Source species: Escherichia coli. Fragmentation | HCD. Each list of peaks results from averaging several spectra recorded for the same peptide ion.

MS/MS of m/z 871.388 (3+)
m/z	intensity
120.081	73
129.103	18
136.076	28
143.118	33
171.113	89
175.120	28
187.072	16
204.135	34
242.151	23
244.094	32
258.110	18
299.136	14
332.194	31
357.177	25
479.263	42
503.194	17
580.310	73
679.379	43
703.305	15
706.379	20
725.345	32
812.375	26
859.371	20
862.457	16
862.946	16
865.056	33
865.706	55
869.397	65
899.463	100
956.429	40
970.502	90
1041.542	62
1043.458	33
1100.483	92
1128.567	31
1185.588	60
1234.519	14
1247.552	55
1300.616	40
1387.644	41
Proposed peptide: GADMGASFGAGASATLFGSSGSGNFMTR (fairly high, 90%)
Modified residues: none; Theoretical neutral mass: 2611.1431 Da; Organism: Escherichia coli
Peak annotations: 1100.483 y11 | 120.081 Imm-F | 869.397 y8 | 1247.552 y12 | 956.429 y9 | 1043.458 y10 | 725.345 y6 | 244.094 b3 | 175.120 y1 | 812.375 y7 | 503.194 b6 | 1234.519 b15-H2O